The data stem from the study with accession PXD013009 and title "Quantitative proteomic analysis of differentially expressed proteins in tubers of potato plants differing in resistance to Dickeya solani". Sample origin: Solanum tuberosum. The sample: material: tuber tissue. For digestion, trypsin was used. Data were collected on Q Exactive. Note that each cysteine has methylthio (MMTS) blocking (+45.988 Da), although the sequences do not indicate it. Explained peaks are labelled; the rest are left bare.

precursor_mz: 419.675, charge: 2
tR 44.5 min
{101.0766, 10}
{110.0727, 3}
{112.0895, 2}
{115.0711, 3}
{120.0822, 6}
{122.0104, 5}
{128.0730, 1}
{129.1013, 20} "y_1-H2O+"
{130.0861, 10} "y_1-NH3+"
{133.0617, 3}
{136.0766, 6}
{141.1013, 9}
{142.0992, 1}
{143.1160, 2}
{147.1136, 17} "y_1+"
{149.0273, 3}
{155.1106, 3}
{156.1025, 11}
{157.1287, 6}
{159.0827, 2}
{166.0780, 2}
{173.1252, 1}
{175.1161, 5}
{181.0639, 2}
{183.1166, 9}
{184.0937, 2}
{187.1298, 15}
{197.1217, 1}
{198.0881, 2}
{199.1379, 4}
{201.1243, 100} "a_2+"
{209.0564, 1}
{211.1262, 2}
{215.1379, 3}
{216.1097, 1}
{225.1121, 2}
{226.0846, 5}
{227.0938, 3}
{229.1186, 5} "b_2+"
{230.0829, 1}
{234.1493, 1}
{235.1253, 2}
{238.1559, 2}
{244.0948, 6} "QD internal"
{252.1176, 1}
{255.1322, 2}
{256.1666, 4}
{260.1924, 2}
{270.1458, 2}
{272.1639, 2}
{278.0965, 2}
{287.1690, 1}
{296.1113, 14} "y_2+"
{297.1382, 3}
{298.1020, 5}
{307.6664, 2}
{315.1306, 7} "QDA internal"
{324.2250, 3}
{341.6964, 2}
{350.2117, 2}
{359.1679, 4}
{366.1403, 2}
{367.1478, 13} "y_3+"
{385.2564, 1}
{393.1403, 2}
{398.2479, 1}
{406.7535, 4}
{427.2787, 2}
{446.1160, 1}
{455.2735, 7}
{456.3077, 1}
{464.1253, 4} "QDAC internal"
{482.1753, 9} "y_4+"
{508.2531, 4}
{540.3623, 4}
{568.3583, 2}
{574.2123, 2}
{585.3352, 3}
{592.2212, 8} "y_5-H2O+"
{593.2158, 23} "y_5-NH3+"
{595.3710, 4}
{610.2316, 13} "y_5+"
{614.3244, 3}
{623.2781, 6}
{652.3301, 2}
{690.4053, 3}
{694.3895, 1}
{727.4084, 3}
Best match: DIQDACK (98%)
Matched intensity: 51%; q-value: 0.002; Residues whose order the peaks leave open: D1-I2